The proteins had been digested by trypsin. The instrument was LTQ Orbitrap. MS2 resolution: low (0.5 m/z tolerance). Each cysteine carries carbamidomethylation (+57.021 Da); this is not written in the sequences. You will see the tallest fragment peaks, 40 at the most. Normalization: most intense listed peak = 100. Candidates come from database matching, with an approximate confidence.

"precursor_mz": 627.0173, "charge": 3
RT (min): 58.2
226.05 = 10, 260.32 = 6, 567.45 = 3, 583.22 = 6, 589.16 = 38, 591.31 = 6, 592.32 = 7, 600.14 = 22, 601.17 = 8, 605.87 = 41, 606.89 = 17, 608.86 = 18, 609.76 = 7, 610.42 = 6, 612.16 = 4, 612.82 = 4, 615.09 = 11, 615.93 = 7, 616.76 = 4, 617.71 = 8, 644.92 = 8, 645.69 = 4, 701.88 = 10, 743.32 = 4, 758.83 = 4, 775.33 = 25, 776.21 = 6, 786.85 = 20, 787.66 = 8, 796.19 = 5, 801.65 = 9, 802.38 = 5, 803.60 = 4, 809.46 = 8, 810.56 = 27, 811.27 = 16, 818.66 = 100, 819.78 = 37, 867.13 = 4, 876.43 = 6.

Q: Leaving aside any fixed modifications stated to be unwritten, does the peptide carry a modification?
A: Yes. To be listed: oxidation on M7.

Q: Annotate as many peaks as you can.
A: 818.66 y14++, 589.16 y15+++, 810.56 b14++, 775.33 y13++, 701.88 y12++, 226.05 b2-H2O, 801.65 b14-H2O++, 809.46 b7, 644.92 y11++, 591.31 b5, 260.32 y2, 867.13 b15++

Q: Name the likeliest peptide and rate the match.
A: DKSFLAM[Oxidation]VVDIVRELK [firm]

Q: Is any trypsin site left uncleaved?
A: missed=2; after K2 and R13.

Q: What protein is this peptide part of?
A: Pyridoxal kinase (Pdxk, Q8K183), residues 87 to 102.

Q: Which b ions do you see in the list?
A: b5, b7, b14 and b15.